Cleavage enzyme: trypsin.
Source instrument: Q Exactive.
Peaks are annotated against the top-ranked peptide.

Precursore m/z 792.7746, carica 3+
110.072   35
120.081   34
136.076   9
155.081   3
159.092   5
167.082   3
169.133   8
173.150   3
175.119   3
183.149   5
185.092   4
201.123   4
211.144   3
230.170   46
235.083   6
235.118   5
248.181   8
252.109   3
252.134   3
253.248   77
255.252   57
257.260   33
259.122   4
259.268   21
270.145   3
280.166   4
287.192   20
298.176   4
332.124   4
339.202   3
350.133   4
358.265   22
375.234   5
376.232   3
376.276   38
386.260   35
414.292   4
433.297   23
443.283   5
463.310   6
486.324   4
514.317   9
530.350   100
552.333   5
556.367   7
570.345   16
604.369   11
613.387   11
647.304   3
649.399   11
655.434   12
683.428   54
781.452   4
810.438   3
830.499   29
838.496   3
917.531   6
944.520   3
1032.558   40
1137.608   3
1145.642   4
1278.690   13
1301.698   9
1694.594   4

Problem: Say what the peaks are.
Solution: 376.28: y1+; 433.30: y2+; 530.35: y3+; 781.45: y5+; 944.52: y6+; 287.19: b1+; 386.26: b2+; 570.35: b4+; 683.43: b5+; 830.50: b6+; 917.53: b7+; 1032.56: b8+; 1145.64: b9+; 649.40: y4-H2O+; 552.33: b4-H2O+; 1301.70: b11-H2O+; 358.27: a2+; 655.43: a5+; 155.08: int(PG); 167.08: int(PS-H2O); 185.09: int(PS); 201.12: int(SL); 235.12: int(HP); 252.11: int(NH); 280.17: int(PSL-H2O); 298.18: int(PSL); 332.12: int(FSD-H2O); 350.13: int(FSD); 647.30: int(PSLFSD); 110.07: H immonium; 120.08: F immonium; 136.08: Y immonium; 230.17: cleaved tag

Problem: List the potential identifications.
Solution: (+229.16)-GVPSLFSDLSSLYNHPGK(+229.16), 99%